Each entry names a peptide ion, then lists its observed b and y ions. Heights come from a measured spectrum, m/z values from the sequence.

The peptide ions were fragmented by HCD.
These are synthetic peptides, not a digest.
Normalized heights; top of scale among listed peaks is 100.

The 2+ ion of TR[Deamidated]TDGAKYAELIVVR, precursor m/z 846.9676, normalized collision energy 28
175.119: 23.0 = y1+;
259.140: 19.0 = b2+;
274.187: 6.0 = y2+;
360.188: 8.0 = b3+;
373.256: 14.0 = y3+;
475.215: 7.0 = b4+;
486.340: 8.0 = y4+;
599.424: 16.0 = y5+;
603.273: 2.0 = b6+;
604.301: 3.0 = b11++;
609.864: 21.0 = y11++;
667.377: 10.0 = y12++;
717.901: 100.0 = y13++;
728.466: 13.0 = y6+;
731.368: 3.0 = b7+;
796.444: 3.0 = y14++;
799.504: 42.0 = y7+;
962.567: 69.0 = y8+;
1090.662: 38.0 = y9+;
1161.699: 8.0 = y10+;
1218.720: 35.0 = y11+;
1333.747: 15.0 = y12+;
1434.795: 50.0 = y13+

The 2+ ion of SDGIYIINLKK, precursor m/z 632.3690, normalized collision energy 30
147.113: 10.0 = y1+;
203.066: 12.0 = b2+;
260.088: 48.0 = b3+;
275.208: 6.0 = y2+;
373.172: 15.0 = b4+;
388.292: 4.0 = y3+;
446.287: 9.0 = y7++;
502.335: 13.0 = y4+;
502.829: 3.0 = y8++;
531.340: 12.0 = y9++;
536.235: 7.0 = b5+;
588.853: 3.0 = y10++;
615.419: 27.0 = y5+;
649.319: 4.0 = b6+;
728.503: 31.0 = y6+;
891.566: 100.0 = y7+;
1004.650: 2.0 = y8+;
1061.672: 12.0 = y9+

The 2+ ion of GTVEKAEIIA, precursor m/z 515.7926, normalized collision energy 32
159.076: 6.0 = b2+;
203.139: 26.0 = y2+;
258.145: 8.0 = b3+;
358.185: 2.0 = b7++;
387.187: 9.0 = b4+;
471.269: 1.0 = b9++;
516.303: 10.0 = y5+;
586.320: 15.0 = b6+;
644.398: 2.0 = y6+;
715.362: 79.0 = b7+;
773.440: 4.0 = y7+;
828.446: 100.0 = b8+;
872.509: 4.0 = y8+;
941.530: 3.0 = b9+

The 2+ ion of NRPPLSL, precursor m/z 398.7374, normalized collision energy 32
132.102: 70.0 = y1+;
219.134: 100.0 = y2+;
233.132: 8.0 = b4++;
271.151: 98.0 = b2+;
333.190: 2.0 = b6++;
368.204: 63.0 = b3+;
429.271: 4.0 = y4+;
465.257: 3.0 = b4+;
526.324: 14.0 = y5+;
578.341: 83.0 = b5+;
665.373: 39.0 = b6+;
682.425: 2.0 = y6+

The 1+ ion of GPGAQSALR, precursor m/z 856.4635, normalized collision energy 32
175.119: 100.0 = y1+;
283.140: 14.0 = b4+;
288.203: 11.0 = y2+;
359.240: 14.0 = y3+;
411.199: 29.0 = b5+;
446.272: 20.0 = y4+;
569.268: 17.0 = b7+;
682.352: 19.0 = b8+;
702.389: 17.0 = y7+

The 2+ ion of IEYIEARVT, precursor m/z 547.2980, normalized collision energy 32
120.066: 4.0 = y1+;
243.134: 52.0 = b2+;
344.703: 1.0 = y6++;
375.235: 2.0 = y3+;
406.197: 12.0 = b3+;
426.235: 2.0 = y7++;
446.272: 26.0 = y4+;
575.315: 53.0 = y5+;
688.399: 37.0 = y6+;
851.462: 100.0 = y7+;
875.462: 2.0 = b7+;
980.505: 28.0 = y8+

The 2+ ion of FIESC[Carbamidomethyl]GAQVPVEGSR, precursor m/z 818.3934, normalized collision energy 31
175.119: 5.0 = y1+;
261.160: 17.0 = b2+;
319.172: 11.0 = y3+;
390.202: 7.0 = b3+;
448.215: 6.0 = y4+;
477.234: 3.0 = b4+;
644.336: 100.0 = y6+;
743.405: 26.0 = y7+;
765.324: 4.0 = b7+;
871.463: 26.0 = y8+;
942.500: 12.0 = y9+;
992.451: 5.0 = b9+;
999.522: 48.0 = y10+;
1159.552: 24.0 = y11+;
1246.584: 38.0 = y12+;
1375.627: 35.0 = y13+

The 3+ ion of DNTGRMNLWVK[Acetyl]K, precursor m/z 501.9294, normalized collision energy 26
147.113: 9.0 = y1+;
230.077: 18.0 = b2+;
301.687: 7.0 = y4++;
317.218: 24.0 = y2+;
331.125: 3.0 = b3+;
358.229: 2.0 = y5++;
395.169: 2.0 = b7++;
416.287: 47.0 = y3+;
587.332: 53.0 = y9++;
602.366: 49.0 = y4+;
637.856: 100.0 = y10++;
694.877: 3.0 = y11++;
715.450: 8.0 = y5+;
789.331: 8.0 = b7+;
902.415: 6.0 = b8+

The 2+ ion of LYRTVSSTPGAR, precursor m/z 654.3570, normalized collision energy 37
175.119: 100.0 = y1+;
277.155: 22.0 = b2+;
400.230: 48.0 = y4+;
433.256: 26.0 = b3+;
501.278: 14.0 = y5+;
516.283: 28.0 = y10++;
588.310: 17.0 = y6+;
675.342: 85.0 = y7+;
774.410: 53.0 = y8+;
807.436: 11.0 = b7+;
875.458: 99.0 = y9+;
908.484: 41.0 = b8+;
1062.558: 27.0 = b10+;
1133.595: 22.0 = b11+